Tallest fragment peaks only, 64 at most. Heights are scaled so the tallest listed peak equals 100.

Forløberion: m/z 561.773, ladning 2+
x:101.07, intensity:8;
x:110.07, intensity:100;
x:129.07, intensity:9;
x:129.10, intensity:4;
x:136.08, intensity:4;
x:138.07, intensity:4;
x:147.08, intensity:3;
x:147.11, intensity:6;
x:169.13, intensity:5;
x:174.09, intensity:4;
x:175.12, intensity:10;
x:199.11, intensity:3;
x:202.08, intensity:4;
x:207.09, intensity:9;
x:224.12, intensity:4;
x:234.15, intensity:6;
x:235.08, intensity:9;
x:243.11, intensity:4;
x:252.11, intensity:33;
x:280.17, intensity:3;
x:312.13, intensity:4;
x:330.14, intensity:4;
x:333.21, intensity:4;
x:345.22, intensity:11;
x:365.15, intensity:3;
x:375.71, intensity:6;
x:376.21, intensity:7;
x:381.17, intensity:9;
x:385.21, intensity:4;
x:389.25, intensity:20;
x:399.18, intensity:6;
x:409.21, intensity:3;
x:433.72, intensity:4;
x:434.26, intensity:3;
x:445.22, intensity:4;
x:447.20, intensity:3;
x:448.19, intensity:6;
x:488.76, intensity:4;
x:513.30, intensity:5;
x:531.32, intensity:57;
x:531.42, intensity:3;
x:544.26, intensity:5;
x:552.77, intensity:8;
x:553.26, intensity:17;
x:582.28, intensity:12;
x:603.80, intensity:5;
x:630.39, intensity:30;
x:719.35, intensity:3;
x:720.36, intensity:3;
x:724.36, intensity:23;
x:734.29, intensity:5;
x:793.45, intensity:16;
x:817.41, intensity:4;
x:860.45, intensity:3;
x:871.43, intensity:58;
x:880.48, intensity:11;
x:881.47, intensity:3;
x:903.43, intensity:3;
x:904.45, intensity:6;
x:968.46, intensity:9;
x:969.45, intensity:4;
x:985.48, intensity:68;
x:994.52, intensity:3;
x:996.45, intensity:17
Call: HNFYGDTLR 0.99
Formula: C50H71N15O15; Calculated mass: 1121.5254 Da; Bonds covered: 5 of 8; Source protein: F420-non-reducing hydrogenase subunit alpha (vhuA, Q6LWL5); Residues: 232-240; Organism: Methanococcus maripaludis; Precursor neutral mass: 1121.531 Da; Residues the ladder does not order: Y4-D6, T7-L8
Labelled peaks: 110.07 is imm. H, 136.08 is imm. Y, 175.12 is y1, 224.12 is a2, 235.08 is b2-NH3, 252.11 is b2, 381.17 is b3-H2O, 389.25 is y3, 399.18 is b3, 552.77 is parent-H2O(2+), 553.26 is parent-NH3(2+), 724.36 is y6, 734.29 is b6, 871.43 is y7, 968.46 is y8-NH3, 985.48 is y8
Probably co-isolated: GANSYVPTVSK [z=2] - 129.07 is b2, 147.11 is y1, 243.11 is b3, 330.14 is b4, 333.21 is y3, 434.26 is y4, 531.32 is y5, 630.39 is y6, 793.45 is y7, 880.48 is y8, 994.52 is y9

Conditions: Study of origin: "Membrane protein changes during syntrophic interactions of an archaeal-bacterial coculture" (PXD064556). Species in the dataset: Nitratidesulfovibrio vulgaris str. Hildenborough and Methanococcus maripaludis S2. Recorded for this sample: material: whole cells; medium: CCMA medium, anaerobic, 37 °C; time: stationary phase. The sample was digested using trypsin. Note that the data were acquired on Orbitrap Exploris 480 with HCD fragmentation.